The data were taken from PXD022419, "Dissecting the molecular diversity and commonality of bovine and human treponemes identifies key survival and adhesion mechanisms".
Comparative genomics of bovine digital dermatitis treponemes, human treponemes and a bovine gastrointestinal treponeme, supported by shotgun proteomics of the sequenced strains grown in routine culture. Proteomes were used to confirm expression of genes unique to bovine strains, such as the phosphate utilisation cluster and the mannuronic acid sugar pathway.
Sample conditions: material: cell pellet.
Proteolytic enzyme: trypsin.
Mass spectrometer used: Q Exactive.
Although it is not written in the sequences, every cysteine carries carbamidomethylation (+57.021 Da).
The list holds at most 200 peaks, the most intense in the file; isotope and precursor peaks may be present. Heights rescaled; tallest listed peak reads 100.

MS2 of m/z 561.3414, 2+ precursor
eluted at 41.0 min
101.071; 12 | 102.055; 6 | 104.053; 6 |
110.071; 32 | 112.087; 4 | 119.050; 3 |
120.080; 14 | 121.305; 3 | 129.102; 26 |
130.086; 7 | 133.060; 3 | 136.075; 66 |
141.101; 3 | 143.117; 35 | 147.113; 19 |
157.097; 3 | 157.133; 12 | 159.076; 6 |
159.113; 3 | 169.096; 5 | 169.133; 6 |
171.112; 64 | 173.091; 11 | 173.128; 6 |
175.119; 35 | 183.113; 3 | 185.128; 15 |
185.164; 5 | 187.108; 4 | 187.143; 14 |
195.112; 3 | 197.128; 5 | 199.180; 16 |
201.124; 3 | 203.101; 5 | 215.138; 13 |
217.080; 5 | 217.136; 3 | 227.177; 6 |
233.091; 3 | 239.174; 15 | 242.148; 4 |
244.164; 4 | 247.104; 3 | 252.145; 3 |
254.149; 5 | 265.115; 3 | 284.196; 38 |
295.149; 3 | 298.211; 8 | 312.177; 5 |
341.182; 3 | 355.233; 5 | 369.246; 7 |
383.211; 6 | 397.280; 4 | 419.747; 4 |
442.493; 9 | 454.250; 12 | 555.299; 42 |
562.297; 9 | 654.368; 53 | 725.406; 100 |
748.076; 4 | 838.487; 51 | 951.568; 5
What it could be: {"VALLAVTAAHR": "99%"}
Elemental formula: C50H88N16O13 | Theoretical neutral mass: 1120.6717 Da | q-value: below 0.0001 | Source protein: Ketosynthase family 3 (KS3) domain-containing protein (HMPREF9195_00727, A0AA87NND1) | Residues: 72-82 | Neutral mass: 1120.668 Da | Residues whose order the peaks leave open: V1-A2
Peak annotations: 110.071 -> H immonium; 112.087 -> R-NH3 immonium; 143.117 -> a2; 157.133 -> AL-CO internal; 171.112 -> b2; 173.091 -> TA internal; 173.128 -> VT-CO internal; 175.119 -> y1; 183.113 -> VT-H2O internal; 185.128 -> AL internal; 199.180 -> LL-CO internal; 201.124 -> VT internal; 227.177 -> LL internal; 284.196 -> b3; 295.149 -> y2-NH3; 298.211 -> ALL internal; 312.177 -> y2; 369.246 -> ALLA internal; 383.211 -> y3; 397.280 -> b4; 419.747 -> y8 2+; 454.250 -> y4; 555.299 -> y5; 654.368 -> y6; 725.406 -> y7; 838.487 -> y8; 951.568 -> y9